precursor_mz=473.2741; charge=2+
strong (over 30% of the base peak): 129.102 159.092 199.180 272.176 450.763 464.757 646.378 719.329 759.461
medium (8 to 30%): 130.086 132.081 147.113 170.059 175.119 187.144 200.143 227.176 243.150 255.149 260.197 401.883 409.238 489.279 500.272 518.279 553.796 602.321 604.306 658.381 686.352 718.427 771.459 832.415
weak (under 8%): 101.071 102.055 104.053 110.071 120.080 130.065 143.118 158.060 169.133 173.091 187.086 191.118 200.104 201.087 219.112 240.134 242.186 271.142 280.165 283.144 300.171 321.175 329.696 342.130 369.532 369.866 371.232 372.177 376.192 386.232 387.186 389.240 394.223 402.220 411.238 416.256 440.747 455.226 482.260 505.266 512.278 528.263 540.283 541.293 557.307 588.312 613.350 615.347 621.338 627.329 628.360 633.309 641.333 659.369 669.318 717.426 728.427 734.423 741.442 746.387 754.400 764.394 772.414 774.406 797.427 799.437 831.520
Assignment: WLKEELK (0.99)
PTMs: none; Calculated monoisotopic mass: 944.5331 Da; Mass error: +0.6 ppm; Backbone bonds with an ion: 6 of 6; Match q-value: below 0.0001; Protein: Phosphate acyltransferase (plsX, B2UMF9); Residues: 253-259; Precursor neutral mass: 944.534 Da
Peak annotations:
| m/z | ion |
|---|---|
| 147.113 | y1 |
| 260.197 | y2 |
| 389.240 | y3 |
| 518.279 | y4 |
| 646.378 | y5 |
| 759.461 | y6 |
| 300.171 | b2 |
| 557.307 | b4 |
| 686.352 | b5 |
| 799.437 | b6 |
| 129.102 | y1-H2O |
| 130.086 | y1-NH3 |
| 242.186 | y2-H2O |
| 371.232 | y3-H2O |
| 500.272 | y4-H2O |
| 411.238 | b3-NH3 |
| 540.283 | b4-NH3 |
| 669.318 | b5-NH3 |
| 272.176 | a2 |
| 464.757 | precursor-NH3^2+ |
| 372.177 | internal-EEL |
| 387.186 | internal-KEE |
| 102.055 | immonium E |
| 159.092 | immonium W |
Probably co-isolated: LIDDLNSR, charge 2, m/z 473.25; its peaks: y1 175.119, b2 227.176, y3 376.192, y4 489.279, y5 604.306, y6 719.329, y7 832.415

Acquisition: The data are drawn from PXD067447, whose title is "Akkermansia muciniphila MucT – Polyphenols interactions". The analysed material came from Akkermansia muciniphila ATCC BAA-835. Proteins were subjected to digestion with trypsin. MS/MS on Orbitrap Exploris 480, fragmentation by HCD.